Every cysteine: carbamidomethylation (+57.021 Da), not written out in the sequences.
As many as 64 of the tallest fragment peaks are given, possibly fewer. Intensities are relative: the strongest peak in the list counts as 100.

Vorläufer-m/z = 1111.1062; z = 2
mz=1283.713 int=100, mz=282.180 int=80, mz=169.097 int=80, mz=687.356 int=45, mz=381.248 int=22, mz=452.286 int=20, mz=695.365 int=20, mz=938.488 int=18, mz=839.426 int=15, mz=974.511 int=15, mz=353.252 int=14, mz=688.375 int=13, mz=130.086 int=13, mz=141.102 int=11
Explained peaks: y1-NH3 = 130.086; a2 = 141.102; b2 = 169.097; b3 = 282.180; a4 = 353.252; b4 = 381.248; b5 = 452.286; y7 = 687.356; b8 = 695.365; b10 = 839.426; b11 = 938.488; y10 = 974.511; y13 = 1283.713
Suggested sequence: PALVAAGDSGVPLVLSSPDSAIGK
Confidence in the match: 90%
Modifications: none | Formula: C98H165N25O33 | Calculated mass: 2220.2002 Da | Error: -1.0 ppm | Share of listed intensity explained: 97% | Cleavages seen: 9 of 23 | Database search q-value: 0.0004 | Residues whose order the peaks leave open: P1-A2, A6-D8, S9-G10, P12-V14, L15-S17, P18-K24

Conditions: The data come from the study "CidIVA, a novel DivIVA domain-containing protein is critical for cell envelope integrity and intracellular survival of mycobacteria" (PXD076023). The study examines the function of DivIVA-domain proteins of Mycobacterium smegmatis, here the interaction partners of Msm5083 in lipid biogenesis. Anti-FLAG immunoprecipitates from a strain expressing 3XFLAG-tagged Msm5083 and from a control strain carrying the empty 3XFLAG vector, both grown 12 h, were compared in four biological replicates each. Experimental condition: organism: Mycobacterium smegmatis; material: cell lysate immunoprecipitate; treatment: anti-FLAG pull-down; time: 12 h growth. Proteins were cut into peptides with trypsin. These are HCD spectra acquired on orbitrap.